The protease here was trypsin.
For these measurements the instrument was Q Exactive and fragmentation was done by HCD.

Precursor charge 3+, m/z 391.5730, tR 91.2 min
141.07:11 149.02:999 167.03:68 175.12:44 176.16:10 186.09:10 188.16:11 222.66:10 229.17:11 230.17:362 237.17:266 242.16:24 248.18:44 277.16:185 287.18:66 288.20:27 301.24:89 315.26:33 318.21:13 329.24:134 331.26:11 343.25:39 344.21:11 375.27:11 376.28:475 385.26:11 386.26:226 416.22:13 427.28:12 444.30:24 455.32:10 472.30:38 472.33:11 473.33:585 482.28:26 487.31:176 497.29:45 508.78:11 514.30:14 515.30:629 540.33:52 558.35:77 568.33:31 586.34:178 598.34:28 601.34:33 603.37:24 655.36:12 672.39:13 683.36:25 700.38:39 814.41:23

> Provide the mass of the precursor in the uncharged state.
1171.697 Da, obtained as 3 × (m/z − 1.00728).

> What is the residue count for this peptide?
A total of 7 residues.

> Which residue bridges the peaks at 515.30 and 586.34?
Measured gap 71.04 versus residue mass 71.04: a match to alanine (A).

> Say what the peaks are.
int. AN 186.09
intact tag 230.17
y2++ 237.17
a1 301.24
b1 329.24
y1 376.28
b2 386.26
y2-H2O 455.32
y2 473.33
a3 487.31
b3-H2O 497.29
b3 515.30
a4 558.35
b4-H2O 568.33
b4 586.34
a5 672.39
b5-NH3 683.36
b5 700.38

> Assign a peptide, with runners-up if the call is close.
#1 [+229.1629]-VGEANPK[+229.1629] (confidence 98%)

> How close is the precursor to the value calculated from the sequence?
The theoretical m/z is 391.5728, which gives an error of +0.4 ppm.

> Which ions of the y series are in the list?
y1 and y2.